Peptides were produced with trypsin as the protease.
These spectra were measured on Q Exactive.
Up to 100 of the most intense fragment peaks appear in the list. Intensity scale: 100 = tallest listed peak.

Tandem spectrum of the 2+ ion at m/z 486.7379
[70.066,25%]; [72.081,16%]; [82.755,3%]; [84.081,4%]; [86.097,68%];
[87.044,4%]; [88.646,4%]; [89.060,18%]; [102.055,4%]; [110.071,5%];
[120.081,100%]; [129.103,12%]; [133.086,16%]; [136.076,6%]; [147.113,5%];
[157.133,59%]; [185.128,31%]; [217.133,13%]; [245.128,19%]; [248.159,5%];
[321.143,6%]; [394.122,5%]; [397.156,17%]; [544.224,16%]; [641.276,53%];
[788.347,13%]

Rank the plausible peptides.
ALFPFC[Methylthio]TK
How sure: high
Close rivals: none close

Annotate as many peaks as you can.
120.081 F immonium, 86.097 L/I immonium, 157.133 a2, 641.276 y5, 185.128 b2, 70.066 P immonium, 245.128 internal-FP, 397.156 y3, 544.224 y4, 217.133 internal-FP-CO, 788.347 y6, 129.103 y1-H2O, 321.143 y5++, 248.159 y2, 147.113 y1, 394.122 internal-PFC[Methylthio], 84.081 K-NH3 immonium

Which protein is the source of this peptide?
Protein STE5 (STE5, P32917), residues 221 to 228.

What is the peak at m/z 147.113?
Peak m/z 147.113 -> y1: the last residue (K), charge 1+.